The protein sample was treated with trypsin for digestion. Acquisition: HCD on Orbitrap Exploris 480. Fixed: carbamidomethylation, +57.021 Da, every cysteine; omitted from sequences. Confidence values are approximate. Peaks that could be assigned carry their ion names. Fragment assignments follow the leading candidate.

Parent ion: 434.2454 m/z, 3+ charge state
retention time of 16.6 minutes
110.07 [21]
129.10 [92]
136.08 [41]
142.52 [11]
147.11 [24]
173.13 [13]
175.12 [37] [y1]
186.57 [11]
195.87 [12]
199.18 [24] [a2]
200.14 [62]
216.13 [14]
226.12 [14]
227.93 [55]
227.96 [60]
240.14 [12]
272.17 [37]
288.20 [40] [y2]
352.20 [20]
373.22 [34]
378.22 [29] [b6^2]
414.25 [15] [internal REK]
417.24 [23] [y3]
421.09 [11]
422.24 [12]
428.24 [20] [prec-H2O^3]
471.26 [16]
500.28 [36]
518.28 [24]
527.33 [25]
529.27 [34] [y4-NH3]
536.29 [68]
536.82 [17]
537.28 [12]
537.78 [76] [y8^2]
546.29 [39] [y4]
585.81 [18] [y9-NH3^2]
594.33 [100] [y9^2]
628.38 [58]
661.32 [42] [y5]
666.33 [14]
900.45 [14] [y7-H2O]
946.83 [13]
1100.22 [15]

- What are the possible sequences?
  LIREKDEELR
P(correct): 99%

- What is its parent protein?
  Septin-4 (Septin4, P28661, Mus musculus), residues 452 to 461 (shared; other genes: 3).

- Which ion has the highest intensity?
  The ion y9^2 gives the peak at m/z 594.33; it corresponds to the last 9 residues (IREKDEELR), charge 2+.

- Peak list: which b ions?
  b6.

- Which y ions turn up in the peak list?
  y1, y2, y3, y4, y5, y8 and y9.